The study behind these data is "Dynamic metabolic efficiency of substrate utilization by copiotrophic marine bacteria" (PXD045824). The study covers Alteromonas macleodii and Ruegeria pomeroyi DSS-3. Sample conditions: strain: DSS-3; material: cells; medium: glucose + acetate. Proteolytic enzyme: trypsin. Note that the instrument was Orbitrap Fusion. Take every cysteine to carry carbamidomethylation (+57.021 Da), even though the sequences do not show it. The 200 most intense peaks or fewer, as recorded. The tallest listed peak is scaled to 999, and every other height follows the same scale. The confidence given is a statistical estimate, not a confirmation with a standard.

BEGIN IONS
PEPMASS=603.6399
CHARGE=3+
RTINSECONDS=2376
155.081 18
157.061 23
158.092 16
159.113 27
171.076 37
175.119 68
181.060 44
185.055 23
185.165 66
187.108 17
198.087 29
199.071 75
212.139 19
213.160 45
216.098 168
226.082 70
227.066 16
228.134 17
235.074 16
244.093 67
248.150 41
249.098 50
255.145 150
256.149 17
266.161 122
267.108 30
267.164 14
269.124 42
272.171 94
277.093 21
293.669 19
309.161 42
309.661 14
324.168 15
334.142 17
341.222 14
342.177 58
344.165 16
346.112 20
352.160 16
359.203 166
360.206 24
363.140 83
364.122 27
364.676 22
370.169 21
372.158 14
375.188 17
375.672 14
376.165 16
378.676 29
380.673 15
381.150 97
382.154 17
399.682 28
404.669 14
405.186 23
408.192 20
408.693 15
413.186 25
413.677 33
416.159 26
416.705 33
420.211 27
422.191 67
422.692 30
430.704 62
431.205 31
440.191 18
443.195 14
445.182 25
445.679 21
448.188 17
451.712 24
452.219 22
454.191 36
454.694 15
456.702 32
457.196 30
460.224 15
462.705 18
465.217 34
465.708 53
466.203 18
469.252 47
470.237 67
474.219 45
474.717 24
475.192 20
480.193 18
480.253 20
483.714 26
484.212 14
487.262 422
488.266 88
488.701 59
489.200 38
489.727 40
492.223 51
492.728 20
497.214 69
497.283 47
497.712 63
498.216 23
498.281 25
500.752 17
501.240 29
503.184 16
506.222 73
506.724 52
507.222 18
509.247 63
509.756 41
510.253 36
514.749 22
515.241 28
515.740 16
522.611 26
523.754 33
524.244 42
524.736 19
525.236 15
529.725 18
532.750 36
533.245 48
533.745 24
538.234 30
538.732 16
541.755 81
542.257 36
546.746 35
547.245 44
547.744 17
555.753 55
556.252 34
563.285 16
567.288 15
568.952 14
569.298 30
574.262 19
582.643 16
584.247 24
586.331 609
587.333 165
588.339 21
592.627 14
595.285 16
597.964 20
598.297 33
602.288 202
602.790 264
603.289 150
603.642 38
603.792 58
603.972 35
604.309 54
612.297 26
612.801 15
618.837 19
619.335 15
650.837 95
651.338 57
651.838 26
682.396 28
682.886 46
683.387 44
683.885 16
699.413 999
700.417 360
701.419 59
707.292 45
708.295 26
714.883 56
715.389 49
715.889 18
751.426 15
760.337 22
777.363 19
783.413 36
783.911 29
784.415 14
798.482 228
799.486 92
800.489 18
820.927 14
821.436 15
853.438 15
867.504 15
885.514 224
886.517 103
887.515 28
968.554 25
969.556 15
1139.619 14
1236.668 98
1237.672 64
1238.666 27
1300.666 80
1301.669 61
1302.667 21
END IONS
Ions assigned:
175.119,y1+ +R
272.171,y2+ +P
359.203,y3+ +S
487.262,y4+ +Q
586.331,y5+ +V
293.669,y5++
699.413,y6+ +L
798.482,y7+ +V
885.514,y8+ +S
1300.666,y12+
650.837,y12++
714.883,y13++ +K
783.413,y14++ +H
522.611,y14+++
244.093,b2+ +NE
381.150,b3+ +H
509.247,b4+ +K
777.363,b7+ +PGN
462.705,b8++ +M[Oxidation]
506.222,b9++ +S
555.753,b10++ +V
612.297,b11++ +L
158.092,y1-NH3+
255.145,y2-NH3+
342.177,y3-NH3+
469.252,y4-H2O+
470.237,y4-NH3+
569.298,y5-NH3+
867.504,y8-H2O+
968.554,y9-CH4SO+
1139.619,y11-CH4SO+
1236.668,y12-CH4SO+
618.837,y12-CH4SO++
682.886,y13-CH4SO++
226.082,b2-H2O+
227.066,b2-NH3+
363.140,b3-H2O+
364.122,b3-NH3+
492.223,b4-NH3+
760.337,b7-NH3+
380.673,b7-NH3++
454.191,b8-NH3++
497.214,b9-H2O++
546.746,b10-H2O++
547.245,b10-NH3++
216.098,a2+
597.964,prec-NH3+++
603.642,prec+++
155.081,int. PG
159.113,int. SV-CO
185.165,int. VL-CO
187.108,int. SV
213.160,int. VL
228.134,int. VQ
235.074,int. M[Oxidation]S
249.098,int. EH-H2O
266.161,int. HK
267.108,int. EH
269.124,int. PGN
334.142,int. M[Oxidation]SV
416.159,int. PGNM[Oxidation]
448.188,int. NM[Oxidation]SV
256.149,y2-NH3+ 13C
267.164,int. HK 13C
360.206,y3+ 13C
382.154,b3+ 13C
454.694,b8-NH3++ 13C
488.266,y4+ 13C
497.712,b9-H2O++ 13C
498.216,b9-H2O++ 13C2
506.724,b9++ 13C
507.222,b9++ 13C2
510.253,b4+ 13C
547.744,b10-NH3++ 13C
556.252,b10++ 13C
587.333,y5+ 13C
588.339,y5+ 13C2
598.297,prec-NH3+++ 13C
603.972,prec+++ 13C
604.309,prec+++ 13C2
612.801,b11++ 13C
619.335,y12-CH4SO++ 13C
651.338,y12++ 13C
651.838,y12++ 13C2
683.387,y13-CH4SO++ 13C
683.885,y13-CH4SO++ 13C2
700.417,y6+ 13C
701.419,y6+ 13C2
715.389,y13++ 13C
715.889,y13++ 13C2
783.911,y14++ 13C
784.415,y14++ 13C2
799.486,y7+ 13C
800.489,y7+ 13C2
886.517,y8+ 13C
887.515,y8+ 13C2
969.556,y9-CH4SO+ 13C
1237.672,y12-CH4SO+ 13C
1238.666,y12-CH4SO+ 13C2
1301.669,y12+ 13C
1302.667,y12+ 13C2
Best candidate: NEHKPGNM[Oxidation]SVLVQSPR
Certainty: very strong
Modifications: oxidation on M8
Formula: C75H125N25O25S
Bond coverage: 12 of 15
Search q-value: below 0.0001
From protein: Crotonyl-CoA reductase (ccrA, Q5LXF6)
Location: 399-414
Neutral mass: 1807.898 Da
Residues whose order the peaks leave open: N1-E2, P5-N7